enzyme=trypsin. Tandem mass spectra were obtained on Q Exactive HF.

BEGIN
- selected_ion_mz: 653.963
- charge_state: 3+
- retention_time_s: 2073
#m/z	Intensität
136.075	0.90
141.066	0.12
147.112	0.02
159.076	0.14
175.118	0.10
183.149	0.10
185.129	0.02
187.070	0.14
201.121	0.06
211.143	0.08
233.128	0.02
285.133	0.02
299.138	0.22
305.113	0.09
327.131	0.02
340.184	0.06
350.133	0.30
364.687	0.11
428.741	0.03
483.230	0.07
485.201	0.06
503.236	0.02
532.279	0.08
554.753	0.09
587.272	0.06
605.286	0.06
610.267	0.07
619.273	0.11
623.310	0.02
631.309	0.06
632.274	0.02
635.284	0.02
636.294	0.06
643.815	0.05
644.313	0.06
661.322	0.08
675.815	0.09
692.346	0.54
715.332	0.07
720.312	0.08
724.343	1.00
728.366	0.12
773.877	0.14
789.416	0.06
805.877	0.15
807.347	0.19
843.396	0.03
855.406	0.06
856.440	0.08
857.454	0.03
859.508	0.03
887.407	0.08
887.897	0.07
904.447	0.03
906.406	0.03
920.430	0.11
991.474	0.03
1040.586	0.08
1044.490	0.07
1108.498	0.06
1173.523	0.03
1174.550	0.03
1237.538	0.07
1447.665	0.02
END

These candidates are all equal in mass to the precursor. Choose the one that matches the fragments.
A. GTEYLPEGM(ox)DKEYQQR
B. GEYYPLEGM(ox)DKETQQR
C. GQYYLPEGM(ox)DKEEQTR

Option B. Ion types: b and y; matched: 5 for A, 16 for B and 2 for C.

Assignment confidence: 99%
Ion assignments: 724.343 y12++, 136.075 Y immonium, 692.346 y12-CH4SO++, 350.133 b3+, 299.138 int(YY-CO), 805.877 y13++, 159.076 a2+, 187.070 b2+, 773.877 y13-CH4SO++, 619.273 y10++, 183.149 int(PL-CO), 175.118 y1+, 554.753 y9++, 675.815 y11++, 211.143 int(PL), 532.279 y4+, 661.322 y5+, 887.407 y14++, 715.332 y12-H2O++, 610.267 y10-H2O++, 1237.538 y10+, 587.272 y10-CH4SO++, 340.184 int(PLE), 1108.498 y9+, 644.313 y11-CH4SO++ isotope, 789.416 y6+, 855.406 y14-CH4SO++, 643.815 y11-CH4SO++, 904.447 y7+, 327.131 int(YY), 1447.665 y12+
Probably mixed in: IKKLEEDIALSDDTNQK/3 at m/z 654.01, with 147.112 y1+, 605.286 y5+, 720.312 y6+, 807.347 y7+, 920.430 y8+, 1040.586 b9+